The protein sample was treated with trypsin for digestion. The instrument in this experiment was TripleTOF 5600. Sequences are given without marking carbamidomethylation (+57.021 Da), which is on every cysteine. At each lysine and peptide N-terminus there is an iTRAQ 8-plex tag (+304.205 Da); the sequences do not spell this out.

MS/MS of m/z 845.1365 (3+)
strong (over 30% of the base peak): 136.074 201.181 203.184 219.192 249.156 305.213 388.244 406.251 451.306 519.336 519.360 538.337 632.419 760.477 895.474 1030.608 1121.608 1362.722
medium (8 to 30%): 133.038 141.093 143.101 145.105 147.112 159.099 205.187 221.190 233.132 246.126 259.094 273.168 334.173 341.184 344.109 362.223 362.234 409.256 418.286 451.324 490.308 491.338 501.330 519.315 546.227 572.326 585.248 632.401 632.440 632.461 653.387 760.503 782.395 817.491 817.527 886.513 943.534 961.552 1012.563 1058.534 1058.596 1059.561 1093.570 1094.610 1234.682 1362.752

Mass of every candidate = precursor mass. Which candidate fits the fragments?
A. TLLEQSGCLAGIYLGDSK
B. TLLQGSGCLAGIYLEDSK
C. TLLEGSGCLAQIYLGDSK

B = TLLQGSGCLAGIYLEDSK.

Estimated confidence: confident
Peaks accounted for: 136.074 -> Y immonium, 334.173 -> int(GIY), 406.251 -> b1+, 451.324 -> y1+, 491.338 -> a2+, 501.330 -> b2-H2O+, 519.336 -> b2+, 538.337 -> y2+, 632.419 -> b3+, 653.387 -> y3+, 760.477 -> b4+, 817.491 -> b5+, 886.513 -> b6-H2O+, 943.534 -> b7-H2O+, 961.552 -> b7+, 1121.608 -> b8+, 1234.682 -> b9+, 1362.722 -> b11+